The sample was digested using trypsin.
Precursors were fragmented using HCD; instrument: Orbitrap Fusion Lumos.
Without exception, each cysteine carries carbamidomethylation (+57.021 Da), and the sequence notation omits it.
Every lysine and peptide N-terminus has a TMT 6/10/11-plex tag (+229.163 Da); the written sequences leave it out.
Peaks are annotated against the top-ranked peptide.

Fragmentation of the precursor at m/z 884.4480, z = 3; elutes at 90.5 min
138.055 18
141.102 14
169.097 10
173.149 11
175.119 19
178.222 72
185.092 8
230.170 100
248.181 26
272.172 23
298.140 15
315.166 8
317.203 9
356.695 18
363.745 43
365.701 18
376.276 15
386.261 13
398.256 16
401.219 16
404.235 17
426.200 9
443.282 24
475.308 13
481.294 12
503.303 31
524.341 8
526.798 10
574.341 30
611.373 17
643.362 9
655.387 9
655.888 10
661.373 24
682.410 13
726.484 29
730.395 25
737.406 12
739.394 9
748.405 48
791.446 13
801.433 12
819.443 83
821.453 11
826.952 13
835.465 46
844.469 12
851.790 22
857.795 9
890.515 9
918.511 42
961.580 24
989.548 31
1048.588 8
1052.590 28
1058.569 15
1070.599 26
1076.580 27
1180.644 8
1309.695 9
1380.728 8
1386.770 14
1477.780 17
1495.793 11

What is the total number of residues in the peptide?
Length: 21 residues.

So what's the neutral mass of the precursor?
2650.322 Da [(m/z − 1.00728) × 3].

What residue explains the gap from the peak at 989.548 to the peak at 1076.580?
Here the gap is 87.032, a match for serine (S) with its residue mass of 87.032.

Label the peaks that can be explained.
230.170 (tag ion), 819.443 (b7), 748.405 (b6), 363.745 (y4++), 918.511 (b8), 503.303 (b3), 989.548 (b9), 574.341 (b4), 726.484 (y4), 1052.590 (y7-H3PO4), 1076.580 (b10), 730.395 (b6-H2O), 661.373 (b5), 272.172 (y2), 851.790 (prec-H3PO4+++), 175.119 (y1), 1477.780 (y11-H3PO4), 404.235 (b2), 398.256 (y5-H3PO4++), 1058.569 (b10-H2O), 298.140 (PAE internal), 141.102 (PA-CO internal), 791.446 (a7), 475.308 (a3), 801.433 (b7-H2O), 169.097 (PA internal), 526.798 (y7-H3PO4++), 426.200 (PAEQ internal), 890.515 (a8), 317.203 (b1), 643.362 (b5-H2O), 1309.695 (y9-H3PO4), 739.394 (y11-H3PO4++), 1180.644 (y8-H3PO4), 1048.588 (a10), 1380.728 (y10-H3PO4), 185.092 (SP internal)

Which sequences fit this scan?
SSVASSAVASPAEQPCS[+79.9663]PKPR
Certainty: 99%